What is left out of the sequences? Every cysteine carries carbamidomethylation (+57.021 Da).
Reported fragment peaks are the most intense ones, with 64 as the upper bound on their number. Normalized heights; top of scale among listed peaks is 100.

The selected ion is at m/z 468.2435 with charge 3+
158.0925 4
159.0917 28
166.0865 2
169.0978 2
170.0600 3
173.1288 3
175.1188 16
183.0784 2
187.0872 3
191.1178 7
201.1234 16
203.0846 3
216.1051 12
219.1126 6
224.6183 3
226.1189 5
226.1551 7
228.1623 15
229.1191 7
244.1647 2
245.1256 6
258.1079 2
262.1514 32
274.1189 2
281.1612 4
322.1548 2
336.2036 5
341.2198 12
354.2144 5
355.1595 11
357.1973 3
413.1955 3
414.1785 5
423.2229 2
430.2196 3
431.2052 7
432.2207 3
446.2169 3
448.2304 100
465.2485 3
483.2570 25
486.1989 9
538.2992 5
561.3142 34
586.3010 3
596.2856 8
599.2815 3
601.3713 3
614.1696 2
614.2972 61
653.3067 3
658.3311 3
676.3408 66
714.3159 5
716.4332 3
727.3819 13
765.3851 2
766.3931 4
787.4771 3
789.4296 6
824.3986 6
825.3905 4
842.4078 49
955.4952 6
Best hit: KPQEMIDIWSR
How sure: secure
Modified residues: none | Monoisotopic mass: 1401.7075 Da | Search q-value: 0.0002 | Measured neutral mass: 1401.709 Da
Marked peaks: 448.2304 (y3); 676.3408 (y5); 614.2972 (b5); 842.4078 (b7); 561.3142 (y4); 262.1514 (y2); 159.0917 (imm. W); 483.2570 (b4); 175.1188 (y1); 201.1234 (ID-28 internal); 727.3819 (b6); 216.1051 (y3-17^2+); 355.1595 (PQE internal); 486.1989 (PQEM internal); 596.2856 (b5-18); 226.1551 (b2); 229.1191 (ID internal); 431.2052 (y3-17); 245.1256 (y2-17); 955.4952 (b8); 789.4296 (y6); 824.3986 (b7-18); 336.2036 (b3-18); 226.1189 (PQ internal); 354.2144 (b3); 714.3159 (PQEMID internal); 158.0925 (y1-17); 281.1612 (y4^2+); 465.2485 (b4-18); 430.2196 (y3-18); 224.6183 (y3^2+); 658.3311 (y5-18); 413.1955 (b7-17^2+); 586.3010 (a5); 274.1189 (WS internal); 169.0978 (b3-17^2+); 258.1079 (QE internal)

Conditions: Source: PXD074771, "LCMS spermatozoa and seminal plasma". Sample: Equus caballus. Sample conditions: material: seminal plasma. Peptides were generated by digestion with trypsin. MS instrument: Q Exactive HF | fragmentation: HCD.